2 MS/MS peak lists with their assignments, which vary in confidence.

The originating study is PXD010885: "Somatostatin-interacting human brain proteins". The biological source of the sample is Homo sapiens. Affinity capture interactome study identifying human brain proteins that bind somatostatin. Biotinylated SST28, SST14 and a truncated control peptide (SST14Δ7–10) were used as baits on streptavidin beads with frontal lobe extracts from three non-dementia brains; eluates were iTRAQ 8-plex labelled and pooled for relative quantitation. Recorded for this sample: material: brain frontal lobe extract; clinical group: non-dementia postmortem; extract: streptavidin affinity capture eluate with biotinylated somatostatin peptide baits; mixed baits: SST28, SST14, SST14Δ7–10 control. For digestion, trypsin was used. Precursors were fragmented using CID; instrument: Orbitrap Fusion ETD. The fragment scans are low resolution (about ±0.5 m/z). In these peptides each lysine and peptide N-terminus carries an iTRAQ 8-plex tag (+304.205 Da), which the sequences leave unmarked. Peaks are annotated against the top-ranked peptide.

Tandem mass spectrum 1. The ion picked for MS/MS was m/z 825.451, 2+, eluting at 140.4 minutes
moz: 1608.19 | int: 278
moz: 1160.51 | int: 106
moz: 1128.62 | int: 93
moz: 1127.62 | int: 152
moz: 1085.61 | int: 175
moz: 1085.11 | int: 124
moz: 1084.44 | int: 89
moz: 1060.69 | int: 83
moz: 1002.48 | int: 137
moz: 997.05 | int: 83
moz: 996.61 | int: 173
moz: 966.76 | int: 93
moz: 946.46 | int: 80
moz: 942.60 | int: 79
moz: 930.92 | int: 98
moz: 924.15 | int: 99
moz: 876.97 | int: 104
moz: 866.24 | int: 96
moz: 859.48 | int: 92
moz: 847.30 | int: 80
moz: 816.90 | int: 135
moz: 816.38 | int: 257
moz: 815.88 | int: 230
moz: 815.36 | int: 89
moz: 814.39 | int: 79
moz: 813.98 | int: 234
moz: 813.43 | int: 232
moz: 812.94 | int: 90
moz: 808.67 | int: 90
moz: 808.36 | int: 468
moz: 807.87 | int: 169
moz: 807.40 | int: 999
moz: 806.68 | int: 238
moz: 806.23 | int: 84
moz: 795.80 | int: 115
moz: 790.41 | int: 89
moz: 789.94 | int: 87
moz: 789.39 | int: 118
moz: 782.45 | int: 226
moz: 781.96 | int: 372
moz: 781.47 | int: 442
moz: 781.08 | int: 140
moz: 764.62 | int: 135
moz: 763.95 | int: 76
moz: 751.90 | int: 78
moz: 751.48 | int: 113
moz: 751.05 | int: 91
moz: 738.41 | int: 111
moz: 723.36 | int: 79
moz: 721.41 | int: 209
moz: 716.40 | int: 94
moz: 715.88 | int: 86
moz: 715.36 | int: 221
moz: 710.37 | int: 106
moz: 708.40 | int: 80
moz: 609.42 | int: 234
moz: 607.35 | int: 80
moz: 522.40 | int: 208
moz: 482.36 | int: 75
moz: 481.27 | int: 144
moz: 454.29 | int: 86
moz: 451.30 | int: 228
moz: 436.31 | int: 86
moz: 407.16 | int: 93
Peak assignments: -
Leading candidate: no confident match

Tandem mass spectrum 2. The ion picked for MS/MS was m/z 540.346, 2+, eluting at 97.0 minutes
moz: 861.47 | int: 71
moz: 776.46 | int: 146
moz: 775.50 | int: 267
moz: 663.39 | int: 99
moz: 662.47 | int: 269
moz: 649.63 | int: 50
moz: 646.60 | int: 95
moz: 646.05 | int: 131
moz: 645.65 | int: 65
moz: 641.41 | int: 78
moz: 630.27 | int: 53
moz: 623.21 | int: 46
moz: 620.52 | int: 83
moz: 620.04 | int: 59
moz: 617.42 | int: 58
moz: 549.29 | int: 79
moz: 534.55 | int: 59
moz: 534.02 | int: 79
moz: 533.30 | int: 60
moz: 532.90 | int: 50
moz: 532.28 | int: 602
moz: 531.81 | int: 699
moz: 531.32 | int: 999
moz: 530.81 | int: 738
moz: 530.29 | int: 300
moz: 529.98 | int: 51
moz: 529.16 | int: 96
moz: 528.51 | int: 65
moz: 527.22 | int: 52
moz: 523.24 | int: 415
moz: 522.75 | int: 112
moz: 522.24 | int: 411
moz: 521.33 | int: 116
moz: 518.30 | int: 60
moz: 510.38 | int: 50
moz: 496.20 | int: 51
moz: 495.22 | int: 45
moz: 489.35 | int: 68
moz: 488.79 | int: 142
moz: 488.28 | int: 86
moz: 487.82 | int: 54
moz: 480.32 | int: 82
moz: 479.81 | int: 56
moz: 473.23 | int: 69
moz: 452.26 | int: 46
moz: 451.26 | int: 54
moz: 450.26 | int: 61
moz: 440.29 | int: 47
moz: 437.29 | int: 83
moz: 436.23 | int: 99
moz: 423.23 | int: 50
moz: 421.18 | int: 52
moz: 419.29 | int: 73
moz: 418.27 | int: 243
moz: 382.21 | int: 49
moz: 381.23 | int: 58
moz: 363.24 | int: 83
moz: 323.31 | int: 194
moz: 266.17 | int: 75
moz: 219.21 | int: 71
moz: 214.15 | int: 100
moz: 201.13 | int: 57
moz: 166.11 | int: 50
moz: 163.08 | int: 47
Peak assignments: -
Leading candidate: no peptide assigned